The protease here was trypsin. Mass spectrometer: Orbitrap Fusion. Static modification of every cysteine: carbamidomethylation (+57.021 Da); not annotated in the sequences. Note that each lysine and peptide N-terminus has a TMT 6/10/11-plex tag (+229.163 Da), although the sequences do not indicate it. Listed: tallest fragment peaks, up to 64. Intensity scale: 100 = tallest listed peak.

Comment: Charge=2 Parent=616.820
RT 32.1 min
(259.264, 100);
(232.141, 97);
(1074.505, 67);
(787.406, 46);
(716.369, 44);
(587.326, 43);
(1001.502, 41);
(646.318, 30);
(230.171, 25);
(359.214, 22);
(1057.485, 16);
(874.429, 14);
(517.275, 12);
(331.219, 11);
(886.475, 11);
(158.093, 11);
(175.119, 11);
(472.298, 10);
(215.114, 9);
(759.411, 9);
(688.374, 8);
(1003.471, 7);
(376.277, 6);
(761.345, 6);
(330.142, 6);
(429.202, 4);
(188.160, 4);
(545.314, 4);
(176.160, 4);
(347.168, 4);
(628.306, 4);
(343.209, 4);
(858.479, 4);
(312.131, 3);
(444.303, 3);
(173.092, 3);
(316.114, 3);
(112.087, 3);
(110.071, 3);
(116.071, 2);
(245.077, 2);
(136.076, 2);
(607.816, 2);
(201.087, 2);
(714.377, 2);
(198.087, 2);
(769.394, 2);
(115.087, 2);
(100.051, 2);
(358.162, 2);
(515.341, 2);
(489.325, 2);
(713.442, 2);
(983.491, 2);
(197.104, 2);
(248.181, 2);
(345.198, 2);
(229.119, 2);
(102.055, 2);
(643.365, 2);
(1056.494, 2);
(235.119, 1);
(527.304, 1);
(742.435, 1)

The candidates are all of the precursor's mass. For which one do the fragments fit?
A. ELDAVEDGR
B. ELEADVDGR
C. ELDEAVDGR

ELDEAVDGR, candidate C. The b and y ions that match come to 11 for A, 10 for B and 14 for C.

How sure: almost certain, 99%
What each peak is: 102.055 = imm. E, 112.087 = imm. R-NH3, 158.093 = y1-NH3, 173.092 = internal EA-CO, 175.119 = y1, 201.087 = internal EA, 215.114 = y2-NH3, 229.119 = internal LD, 230.171 = whole tag, 232.141 = y2, 245.077 = internal DE, 316.114 = internal DEA, 330.142 = y3-NH3, 331.219 = a1, 347.168 = y3, 358.162 = internal LDE, 359.214 = b1, 429.202 = internal LDEA, 444.303 = a2, 472.298 = b2, 517.275 = y5, 587.326 = b3, 607.816 = precursor-H2O 2+, 628.306 = y6-H2O, 646.318 = y6, 688.374 = a4, 716.369 = b4, 759.411 = a5, 761.345 = y7, 769.394 = b5-H2O, 787.406 = b5, 858.479 = a6, 874.429 = y8, 886.475 = b6, 983.491 = b7-H2O, 1001.502 = b7